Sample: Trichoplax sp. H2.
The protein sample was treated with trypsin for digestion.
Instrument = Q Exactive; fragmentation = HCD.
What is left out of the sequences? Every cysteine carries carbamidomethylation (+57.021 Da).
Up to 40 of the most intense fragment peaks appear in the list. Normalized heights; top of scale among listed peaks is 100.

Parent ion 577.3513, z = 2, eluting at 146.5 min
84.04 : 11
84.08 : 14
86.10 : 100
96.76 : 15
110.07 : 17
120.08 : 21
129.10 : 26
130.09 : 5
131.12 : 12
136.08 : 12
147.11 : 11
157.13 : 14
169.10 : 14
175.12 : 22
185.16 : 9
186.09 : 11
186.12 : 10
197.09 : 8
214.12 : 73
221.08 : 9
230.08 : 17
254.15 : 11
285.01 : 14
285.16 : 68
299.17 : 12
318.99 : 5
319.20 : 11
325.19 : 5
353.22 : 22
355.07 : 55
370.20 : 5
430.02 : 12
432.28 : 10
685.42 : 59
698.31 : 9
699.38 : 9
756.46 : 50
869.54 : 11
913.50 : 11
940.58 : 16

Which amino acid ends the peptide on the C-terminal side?
Lysine, K.

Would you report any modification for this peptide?
None to report.

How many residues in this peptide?
It contains 12 residues.

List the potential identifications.
VNAIAPGVIATK 0.99

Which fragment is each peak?
imm. L/I 86.10
b2 214.12
b3 285.16
y7 685.42
y8 756.46
y1-18 129.10
int. AIAP 353.22
y10 940.58
imm. K-17 84.08
int. AP 169.10
int. NAI 299.17
int. NA 186.09
y9 869.54
y1 147.11
y3 319.20
int. PGV 254.15
y4 432.28
a2 186.12
b2-17 197.09
y1-17 130.09
int. APGV 325.19

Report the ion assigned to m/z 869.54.
m/z 869.54 = y9; the last 9 residues (IAPGVIATK), charge 1+.